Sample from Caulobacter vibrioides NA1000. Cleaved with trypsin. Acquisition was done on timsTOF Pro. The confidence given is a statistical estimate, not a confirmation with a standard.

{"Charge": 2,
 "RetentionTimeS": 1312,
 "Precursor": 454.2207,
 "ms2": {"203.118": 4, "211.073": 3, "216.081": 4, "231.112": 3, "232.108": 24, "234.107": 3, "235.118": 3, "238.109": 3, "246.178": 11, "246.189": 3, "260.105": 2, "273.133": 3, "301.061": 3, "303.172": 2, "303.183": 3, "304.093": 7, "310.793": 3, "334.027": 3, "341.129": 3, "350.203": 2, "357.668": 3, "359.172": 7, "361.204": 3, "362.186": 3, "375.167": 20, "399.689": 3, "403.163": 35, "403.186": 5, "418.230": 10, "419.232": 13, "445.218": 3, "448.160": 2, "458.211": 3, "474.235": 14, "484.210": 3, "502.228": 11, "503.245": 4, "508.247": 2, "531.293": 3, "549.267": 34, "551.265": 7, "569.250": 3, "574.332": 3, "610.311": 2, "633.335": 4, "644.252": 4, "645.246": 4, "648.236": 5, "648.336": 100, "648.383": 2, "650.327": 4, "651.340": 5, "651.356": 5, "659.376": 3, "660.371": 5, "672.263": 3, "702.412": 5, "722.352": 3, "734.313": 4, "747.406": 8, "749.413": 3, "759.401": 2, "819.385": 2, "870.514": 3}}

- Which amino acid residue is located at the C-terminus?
  The residue is lysine (K).

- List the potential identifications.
  C(cam)VVMGDVK, 99%

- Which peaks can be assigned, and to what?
  232.108 -> a2, 246.178 -> y2, 260.105 -> b2, 304.093 -> MGD internal, 359.172 -> b3, 361.204 -> y3, 403.163 -> VMGD internal, 418.230 -> y4, 445.218 -> precursor-H2O(2+), 549.267 -> y5, 644.252 -> b6-H2O, 648.336 -> y6, 747.406 -> y7

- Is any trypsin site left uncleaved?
  Missed sites: 0.

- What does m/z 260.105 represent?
  What appears at m/z 260.105 is b2, namely the first 2 residues (CV), charge 1+.